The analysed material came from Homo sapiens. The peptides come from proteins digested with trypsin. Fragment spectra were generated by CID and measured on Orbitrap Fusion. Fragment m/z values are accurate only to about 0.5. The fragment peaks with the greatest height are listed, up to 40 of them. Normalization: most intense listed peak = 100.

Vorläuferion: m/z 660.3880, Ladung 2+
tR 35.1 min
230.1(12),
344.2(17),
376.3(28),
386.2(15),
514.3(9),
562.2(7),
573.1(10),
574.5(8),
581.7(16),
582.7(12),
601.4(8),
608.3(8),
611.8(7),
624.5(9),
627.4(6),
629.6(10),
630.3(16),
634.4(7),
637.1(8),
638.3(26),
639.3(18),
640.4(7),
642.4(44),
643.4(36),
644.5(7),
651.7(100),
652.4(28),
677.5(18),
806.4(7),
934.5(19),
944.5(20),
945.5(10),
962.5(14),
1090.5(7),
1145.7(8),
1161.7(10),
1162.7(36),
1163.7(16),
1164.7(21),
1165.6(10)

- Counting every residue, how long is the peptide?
  Its length is 7 residues.

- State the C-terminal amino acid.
  Lysine, written K.

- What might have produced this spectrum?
  [TMT6plex]-RQETAEK[TMT6plex] 95%

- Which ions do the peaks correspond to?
  376.3 [y1], 386.2 [b1], 514.3 [b2], 651.7 [precursor-H2O^2+], 677.5 [y4], 806.4 [y5], 934.5 [y6], 944.5 [b6], 945.5 [b6 M+1]

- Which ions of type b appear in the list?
  b1, b2 and b6.